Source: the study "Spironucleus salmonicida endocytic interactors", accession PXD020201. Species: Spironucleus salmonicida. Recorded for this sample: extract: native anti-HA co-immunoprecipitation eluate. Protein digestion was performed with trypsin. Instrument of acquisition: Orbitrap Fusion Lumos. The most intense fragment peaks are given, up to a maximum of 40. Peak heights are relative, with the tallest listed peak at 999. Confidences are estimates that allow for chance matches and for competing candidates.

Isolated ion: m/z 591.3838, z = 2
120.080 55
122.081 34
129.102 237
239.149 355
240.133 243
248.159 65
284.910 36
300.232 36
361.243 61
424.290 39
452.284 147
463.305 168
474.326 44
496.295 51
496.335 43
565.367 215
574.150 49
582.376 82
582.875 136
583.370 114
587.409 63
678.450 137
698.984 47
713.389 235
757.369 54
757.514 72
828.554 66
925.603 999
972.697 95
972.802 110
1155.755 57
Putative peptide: QKPAGLLIITK
Conf.: almost certain, 99%
Formula: C55H100N14O14
Calculated mass: 1180.7543 Da
Error: -1.1 ppm
Share of listed intensity explained: 68%
Bond coverage: 7 of 10
From protein: Inorganic diphosphatase (SS50377_12506, V6LS84)
Position in protein: 203-213
Species: Spironucleus salmonicida
Residues the ladder does not order: Q1-K2, G5-L6, T10-K11
Assignments: 129.102 is y1-H2O; 239.149 is b2-H2O; 240.133 is b2-NH3; 248.159 is y2; 361.243 is y3; 452.284 is internal PAGLL; 463.305 is y9++; 474.326 is y4; 565.367 is internal PAGLLI; 582.376 is parent-H2O++; 587.409 is y5; 757.514 is y7; 828.554 is y8; 925.603 is y9